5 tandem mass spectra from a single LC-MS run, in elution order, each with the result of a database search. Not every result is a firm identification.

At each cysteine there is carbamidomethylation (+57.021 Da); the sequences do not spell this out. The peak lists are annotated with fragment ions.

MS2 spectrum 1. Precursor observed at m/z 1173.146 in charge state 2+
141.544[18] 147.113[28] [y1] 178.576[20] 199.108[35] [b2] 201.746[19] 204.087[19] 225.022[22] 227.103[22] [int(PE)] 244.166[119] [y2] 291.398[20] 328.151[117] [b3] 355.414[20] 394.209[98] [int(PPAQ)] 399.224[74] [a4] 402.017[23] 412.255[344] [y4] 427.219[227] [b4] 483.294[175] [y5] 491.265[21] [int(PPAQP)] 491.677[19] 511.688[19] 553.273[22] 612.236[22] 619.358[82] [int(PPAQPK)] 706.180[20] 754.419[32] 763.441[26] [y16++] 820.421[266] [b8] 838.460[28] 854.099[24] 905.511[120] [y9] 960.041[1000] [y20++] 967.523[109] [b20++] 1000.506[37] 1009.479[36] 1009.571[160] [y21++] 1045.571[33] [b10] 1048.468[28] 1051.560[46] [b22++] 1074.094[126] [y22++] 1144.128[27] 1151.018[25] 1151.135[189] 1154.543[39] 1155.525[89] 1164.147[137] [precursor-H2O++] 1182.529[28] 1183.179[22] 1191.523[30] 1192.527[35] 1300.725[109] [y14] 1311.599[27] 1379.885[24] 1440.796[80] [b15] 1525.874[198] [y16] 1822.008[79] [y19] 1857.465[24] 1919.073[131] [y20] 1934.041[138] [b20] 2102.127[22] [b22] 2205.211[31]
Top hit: TPEVPPAQPKPGVAAPPEVAPAPK - 90%
Bond coverage: 11 of 23
Species: Homo sapiens

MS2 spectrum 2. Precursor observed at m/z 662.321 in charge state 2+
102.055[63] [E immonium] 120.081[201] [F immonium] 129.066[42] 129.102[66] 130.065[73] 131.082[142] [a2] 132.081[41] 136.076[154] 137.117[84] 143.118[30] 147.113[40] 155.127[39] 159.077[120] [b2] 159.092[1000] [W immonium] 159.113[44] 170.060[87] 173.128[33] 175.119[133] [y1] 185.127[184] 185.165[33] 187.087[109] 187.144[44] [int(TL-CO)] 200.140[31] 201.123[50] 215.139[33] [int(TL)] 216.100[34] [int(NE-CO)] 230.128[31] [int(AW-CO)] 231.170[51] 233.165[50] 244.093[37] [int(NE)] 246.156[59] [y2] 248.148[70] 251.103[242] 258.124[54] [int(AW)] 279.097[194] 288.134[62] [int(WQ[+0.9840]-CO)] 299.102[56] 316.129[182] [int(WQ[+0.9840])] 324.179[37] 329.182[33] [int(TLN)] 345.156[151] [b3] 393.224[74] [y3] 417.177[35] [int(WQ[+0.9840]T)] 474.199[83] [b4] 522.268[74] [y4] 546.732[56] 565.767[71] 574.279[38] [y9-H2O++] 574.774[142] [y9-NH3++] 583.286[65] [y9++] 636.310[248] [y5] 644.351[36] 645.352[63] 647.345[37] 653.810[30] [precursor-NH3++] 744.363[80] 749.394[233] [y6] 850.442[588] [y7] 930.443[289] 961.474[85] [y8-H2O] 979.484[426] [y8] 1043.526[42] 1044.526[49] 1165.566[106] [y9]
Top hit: SAWQ[+0.9840]TLNEFAR - 99%
Bond coverage: 9 of 10
Species: Homo sapiens

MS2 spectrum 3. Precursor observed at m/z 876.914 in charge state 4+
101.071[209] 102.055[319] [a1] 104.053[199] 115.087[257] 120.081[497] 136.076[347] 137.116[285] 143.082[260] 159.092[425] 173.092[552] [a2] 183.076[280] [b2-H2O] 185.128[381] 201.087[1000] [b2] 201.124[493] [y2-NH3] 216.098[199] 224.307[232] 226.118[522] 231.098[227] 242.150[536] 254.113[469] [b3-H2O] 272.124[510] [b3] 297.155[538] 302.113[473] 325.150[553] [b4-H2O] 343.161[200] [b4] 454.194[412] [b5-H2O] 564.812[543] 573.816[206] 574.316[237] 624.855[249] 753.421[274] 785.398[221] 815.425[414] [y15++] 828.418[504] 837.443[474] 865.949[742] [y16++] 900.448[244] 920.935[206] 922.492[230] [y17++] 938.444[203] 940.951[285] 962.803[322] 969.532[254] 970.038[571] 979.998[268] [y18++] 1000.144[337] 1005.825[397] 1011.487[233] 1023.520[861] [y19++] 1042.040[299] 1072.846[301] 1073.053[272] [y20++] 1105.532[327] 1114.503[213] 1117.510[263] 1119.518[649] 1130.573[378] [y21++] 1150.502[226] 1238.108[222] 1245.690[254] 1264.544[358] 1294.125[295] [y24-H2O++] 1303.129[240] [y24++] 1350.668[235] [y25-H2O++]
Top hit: EAAAEEGELESQ[+0.9840]DVSDLTTVEREDSSLLNPAAK - 75%; else EAAAEEGELESQDVSDLTTVEREDSSLLNPAAK selected as M+1 - 15%
Either deamidation, or the instrument picked a heavier isotope.
Species: Homo sapiens

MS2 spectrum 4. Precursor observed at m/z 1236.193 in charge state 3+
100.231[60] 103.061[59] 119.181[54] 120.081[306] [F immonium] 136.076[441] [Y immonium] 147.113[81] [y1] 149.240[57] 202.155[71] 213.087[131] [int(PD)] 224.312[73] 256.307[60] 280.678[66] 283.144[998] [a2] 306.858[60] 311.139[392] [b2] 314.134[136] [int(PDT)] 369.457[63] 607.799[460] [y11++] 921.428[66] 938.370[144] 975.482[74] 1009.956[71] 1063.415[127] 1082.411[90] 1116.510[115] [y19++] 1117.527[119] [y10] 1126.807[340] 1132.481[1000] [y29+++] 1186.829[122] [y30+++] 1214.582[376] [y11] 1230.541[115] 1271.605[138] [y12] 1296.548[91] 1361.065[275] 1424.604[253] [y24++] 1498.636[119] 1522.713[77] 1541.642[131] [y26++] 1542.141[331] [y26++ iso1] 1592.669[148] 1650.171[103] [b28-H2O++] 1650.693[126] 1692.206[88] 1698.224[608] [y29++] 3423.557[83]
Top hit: FYPDTSFQEDEDYRDFEYSGPPPSAMMNLEK selected as M+1 - 85%
Bond coverage: 9 of 30
Species: Homo sapiens

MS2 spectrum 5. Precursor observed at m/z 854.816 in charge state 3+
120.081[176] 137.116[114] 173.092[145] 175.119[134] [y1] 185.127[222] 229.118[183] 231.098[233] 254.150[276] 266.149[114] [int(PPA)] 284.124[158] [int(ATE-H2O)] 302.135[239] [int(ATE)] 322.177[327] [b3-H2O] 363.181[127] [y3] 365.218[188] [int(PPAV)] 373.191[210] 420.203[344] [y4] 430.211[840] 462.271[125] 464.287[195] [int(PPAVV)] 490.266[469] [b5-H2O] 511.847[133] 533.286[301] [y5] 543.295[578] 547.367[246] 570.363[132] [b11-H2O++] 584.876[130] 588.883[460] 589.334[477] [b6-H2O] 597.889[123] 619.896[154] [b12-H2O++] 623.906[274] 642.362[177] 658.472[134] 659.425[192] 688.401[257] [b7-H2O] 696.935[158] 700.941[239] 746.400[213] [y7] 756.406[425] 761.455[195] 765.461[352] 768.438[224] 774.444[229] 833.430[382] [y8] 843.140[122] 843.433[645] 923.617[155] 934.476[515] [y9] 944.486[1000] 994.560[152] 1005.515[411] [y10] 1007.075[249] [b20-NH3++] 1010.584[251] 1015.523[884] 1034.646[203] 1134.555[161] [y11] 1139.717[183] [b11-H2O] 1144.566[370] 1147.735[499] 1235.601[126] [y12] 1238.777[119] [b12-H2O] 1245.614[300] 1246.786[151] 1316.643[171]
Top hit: Q[+0.9840]IPPAVVKPLIVATEATSNVLGGMR - 90%
Bond coverage: 10 of 24
Species: Homo sapiens

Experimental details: The origin of the sample is Homo sapiens. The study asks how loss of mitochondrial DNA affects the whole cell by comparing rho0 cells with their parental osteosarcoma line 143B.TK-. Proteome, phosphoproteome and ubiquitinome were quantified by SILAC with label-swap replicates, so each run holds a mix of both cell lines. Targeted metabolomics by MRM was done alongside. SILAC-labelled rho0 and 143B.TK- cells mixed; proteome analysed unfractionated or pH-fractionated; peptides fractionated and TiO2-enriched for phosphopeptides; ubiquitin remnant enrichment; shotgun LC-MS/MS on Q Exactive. The sample: material: cells; strain: 143B.TK- and its rho0 derivative (mixed); method: SILAC labelling, Q Exactive; silac mix: rho0 cells versus parental 143B.TK- cells. Proteins were subjected to digestion with trypsin. The spectra were recorded with HCD fragmentation.